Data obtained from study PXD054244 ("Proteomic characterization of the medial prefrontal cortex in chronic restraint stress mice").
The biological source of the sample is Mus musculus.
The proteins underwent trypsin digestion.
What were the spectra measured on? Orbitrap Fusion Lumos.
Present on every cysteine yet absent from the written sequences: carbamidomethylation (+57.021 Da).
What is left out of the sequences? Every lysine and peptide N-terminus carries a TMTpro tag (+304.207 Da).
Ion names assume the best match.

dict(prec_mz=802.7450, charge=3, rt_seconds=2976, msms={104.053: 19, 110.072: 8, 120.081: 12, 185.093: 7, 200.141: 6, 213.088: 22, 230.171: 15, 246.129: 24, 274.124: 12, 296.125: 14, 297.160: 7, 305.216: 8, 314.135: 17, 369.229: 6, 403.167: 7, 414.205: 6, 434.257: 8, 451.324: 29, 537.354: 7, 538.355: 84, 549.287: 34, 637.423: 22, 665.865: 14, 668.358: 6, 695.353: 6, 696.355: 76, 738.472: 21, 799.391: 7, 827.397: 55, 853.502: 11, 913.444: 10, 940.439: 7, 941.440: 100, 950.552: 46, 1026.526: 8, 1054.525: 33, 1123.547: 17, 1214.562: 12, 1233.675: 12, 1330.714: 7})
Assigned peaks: 451.324 (y1 +K), 538.355 (y2 +S), 637.423 (y3 +V), 738.472 (y4 +T), 853.502 (y5 +D), 950.552 (y6 +P), 434.257 (b1 +E), 549.287 (b2 +D), 696.355 (b3 +F), 827.397 (b4 +M), 941.440 (b5 +N), 1054.525 (b6 +I), 1214.562 (b7 +C), 668.358 (a3), 913.444 (a5), 1026.526 (a6), 185.093 (int(PD-28)), 213.088 (int(PD)), 246.129 (int(IC-28)), 274.124 (int(IC)), 296.125 (int(PDT-18)), 314.135 (int(PDT)), 403.167 (int(CIE)), 104.053 (immonium M), 120.081 (immonium F), 305.216 (tag ion)
Interpretation: EDFMNICIEPDTVSK (prob. 99%)
Modified residues: only the fixed ones; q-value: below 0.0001; From protein: Acylglycerol kinase, mitochondrial (Agk, Q9ESW4); Residues: 327-341; Order not fixed by the main ion series: I8-E9